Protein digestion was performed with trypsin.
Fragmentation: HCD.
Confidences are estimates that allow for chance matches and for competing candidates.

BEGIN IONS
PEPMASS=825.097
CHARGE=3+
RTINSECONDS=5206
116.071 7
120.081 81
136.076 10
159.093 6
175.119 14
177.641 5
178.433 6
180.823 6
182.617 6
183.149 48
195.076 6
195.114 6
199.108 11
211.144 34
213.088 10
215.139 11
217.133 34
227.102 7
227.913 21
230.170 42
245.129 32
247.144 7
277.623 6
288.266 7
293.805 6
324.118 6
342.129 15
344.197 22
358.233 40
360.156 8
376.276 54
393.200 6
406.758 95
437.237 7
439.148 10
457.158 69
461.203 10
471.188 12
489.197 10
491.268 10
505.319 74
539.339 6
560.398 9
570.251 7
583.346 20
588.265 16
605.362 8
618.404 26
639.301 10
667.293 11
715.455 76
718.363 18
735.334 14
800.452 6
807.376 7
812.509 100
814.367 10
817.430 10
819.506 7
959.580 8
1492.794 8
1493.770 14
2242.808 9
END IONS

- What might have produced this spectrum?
  EDPFVFIPEDDPLFPPIEK(tmt)
Probability correct: 98%

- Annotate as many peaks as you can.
  376.276 = y1 +K(tmt), 505.319 = y2 +E, 618.404 = y3 +I, 715.455 = y4 +P, 358.233 = y4++, 812.509 = y5 +P, 406.758 = y5++, 959.580 = y6 +F, 342.129 = b3 +EDP, 489.197 = b4 +F, 588.265 = b5 +V, 735.334 = b6 +F, 324.118 = b3-H2O, 471.188 = b4-H2O, 570.251 = b5-H2O, 461.203 = a4, 183.149 = int. IP-CO, 195.114 = int. PP, 199.108 = int. PE-CO, 211.144 = int. IP, 213.088 = int. DP, 217.133 = int. PF-CO, 227.102 = int. PE, 245.129 = int. PF, 247.144 = int. FV, 344.197 = int. PFV, 360.156 = int. DPF, 437.237 = int. PPIE, 457.158 = int. PEDD, 491.268 = int. PFVF, 667.293 = int. PEDDPL, 120.081 = Imm-F, 230.170 = intact tag

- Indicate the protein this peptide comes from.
  RNA cytosine C(5)-methyltransferase NSUN2 (NSUN2, Q08J23), residues 517 to 535.